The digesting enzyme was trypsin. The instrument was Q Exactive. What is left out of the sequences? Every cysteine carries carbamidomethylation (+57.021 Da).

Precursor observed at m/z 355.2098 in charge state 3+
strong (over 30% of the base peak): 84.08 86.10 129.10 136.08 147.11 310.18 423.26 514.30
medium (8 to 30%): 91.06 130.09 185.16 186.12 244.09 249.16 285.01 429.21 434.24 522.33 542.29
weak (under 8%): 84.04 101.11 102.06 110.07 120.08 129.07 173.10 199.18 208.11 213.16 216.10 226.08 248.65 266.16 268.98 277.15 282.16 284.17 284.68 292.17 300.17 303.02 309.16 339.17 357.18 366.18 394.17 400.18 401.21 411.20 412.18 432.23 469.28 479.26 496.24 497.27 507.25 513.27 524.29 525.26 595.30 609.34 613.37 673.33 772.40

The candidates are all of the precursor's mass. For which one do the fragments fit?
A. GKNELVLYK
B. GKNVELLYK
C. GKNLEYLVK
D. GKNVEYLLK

GKNELVLYK, labeled A.

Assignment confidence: 99%
Annotation: 84.04 (immonium E-H2O); 84.08 (immonium K-NH3); 86.10 (immonium L/I); 101.11 (immonium K); 102.06 (immonium E); 129.10 (y1-H2O); 130.09 (y1-NH3); 136.08 (immonium Y); 147.11 (y1); 185.16 (internal LV-CO); 186.12 (b2); 213.16 (internal LV); 216.10 (internal NE-CO); 226.08 (internal NE-H2O); 244.09 (internal NE); 249.16 (internal LY-CO); 277.15 (internal LY); 282.16 (b3-H2O); 292.17 (y2-H2O); 300.17 (b3); 310.18 (y2); 339.17 (internal NEL-H2O); 357.18 (internal NEL); 401.21 (a4); 411.20 (b4-H2O); 412.18 (b4-NH3); 423.26 (y3); 429.21 (b4); 514.30 (a5); 522.33 (y4); 524.29 (b5-H2O); 525.26 (b5-NH3); 542.29 (b5)